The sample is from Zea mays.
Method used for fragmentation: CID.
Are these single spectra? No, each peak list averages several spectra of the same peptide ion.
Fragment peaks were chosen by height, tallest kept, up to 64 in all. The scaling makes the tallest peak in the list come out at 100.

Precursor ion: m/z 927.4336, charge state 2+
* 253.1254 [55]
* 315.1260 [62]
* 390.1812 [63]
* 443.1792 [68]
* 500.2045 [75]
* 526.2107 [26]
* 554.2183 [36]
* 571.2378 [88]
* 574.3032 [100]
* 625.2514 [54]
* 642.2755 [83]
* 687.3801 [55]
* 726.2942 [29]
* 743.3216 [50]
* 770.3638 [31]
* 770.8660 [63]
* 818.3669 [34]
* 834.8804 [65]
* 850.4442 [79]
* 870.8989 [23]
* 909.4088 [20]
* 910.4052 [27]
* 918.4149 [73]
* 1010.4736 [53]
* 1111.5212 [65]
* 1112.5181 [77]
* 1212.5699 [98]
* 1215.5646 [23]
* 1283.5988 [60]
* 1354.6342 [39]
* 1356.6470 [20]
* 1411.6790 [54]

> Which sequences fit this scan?
#1 NAEQGAATTC[Carbamidomethyl]YLALHPH (0.99)

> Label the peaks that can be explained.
{"y2+": 253.1254, "b3+": 315.1260, "y3+": 390.1812, "b4+": 443.1792, "b5+": 500.2045, "b6-NH3+": 554.2183, "b6+": 571.2378, "y5+": 574.3032, "b7-NH3+": 625.2514, "b7+": 642.2755, "y6+": 687.3801, "b8-NH3+": 726.2942, "b8+": 743.3216, "y14++": 770.3638, "y15++": 834.8804, "y7+": 850.4442, "precursor-H2O++": 918.4149, "y8+": 1010.4736, "y9+": 1111.5212, "y9+ 13C": 1112.5181, "y10+": 1212.5699, "y11+": 1283.5988, "y12+": 1354.6342, "y13+": 1411.6790}

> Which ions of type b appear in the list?
b3, b4, b5, b6, b7 and b8.

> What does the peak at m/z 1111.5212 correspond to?
m/z 1111.5212, ion y9+, the last 9 residues (TCYLALHPH), charge 1+.

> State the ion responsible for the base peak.
The peak at m/z 574.3032 belongs to y5+, i.e. the last 5 residues (ALHPH), charge 1+.